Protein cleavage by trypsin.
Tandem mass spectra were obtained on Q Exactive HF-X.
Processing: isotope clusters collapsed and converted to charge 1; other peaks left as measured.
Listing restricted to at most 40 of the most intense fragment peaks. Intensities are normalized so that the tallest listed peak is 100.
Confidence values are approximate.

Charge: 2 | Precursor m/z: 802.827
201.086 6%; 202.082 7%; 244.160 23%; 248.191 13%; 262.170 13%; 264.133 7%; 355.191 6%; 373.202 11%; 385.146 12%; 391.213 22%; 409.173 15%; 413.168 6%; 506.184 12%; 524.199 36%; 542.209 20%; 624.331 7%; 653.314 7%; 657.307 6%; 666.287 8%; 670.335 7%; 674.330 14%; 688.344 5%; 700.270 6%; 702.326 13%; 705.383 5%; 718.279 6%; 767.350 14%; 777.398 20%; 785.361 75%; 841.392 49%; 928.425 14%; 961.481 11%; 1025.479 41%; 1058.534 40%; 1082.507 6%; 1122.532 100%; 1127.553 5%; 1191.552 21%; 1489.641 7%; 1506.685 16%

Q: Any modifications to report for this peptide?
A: Yep: phosphorylation on S4, oxidation on M11 and a heavy SILAC label on R14.

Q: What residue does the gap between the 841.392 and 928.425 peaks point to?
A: Between the peaks lies a gap of 87.033, matching serine (S), for which the residue mass is 87.032.

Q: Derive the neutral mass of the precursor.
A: It comes to 1603.639 Da, via (m/z − 1.00728) × 2.

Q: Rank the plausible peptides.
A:
  NSNS[Phospho]PPSPSSM[Oxidation]NQR[Label:13C(6)] | 99%

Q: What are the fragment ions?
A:
y5 657.31
y7 841.39
y8 928.43
y9 1025.48
y10 1122.53
b2 202.08
y7-CH4SO 777.40
y9-CH4SO 961.48
y10-CH4SO 1058.53
y11-H3PO4 1191.55
b4-H3PO4 385.15
b7-H3PO4 666.29

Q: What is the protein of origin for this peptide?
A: Interferon regulatory factor 2-binding protein 2 (IRF2BP2, Q7Z5L9), residues 454 to 467.

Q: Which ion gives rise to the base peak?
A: The peak at m/z 1122.532 is the ion y10, which here means the last 10 residues (PPSPSSMNQR), charge 1+.

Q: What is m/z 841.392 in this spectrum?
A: m/z 841.392 is y7: the last 7 residues (PSSMNQR), charge 1+.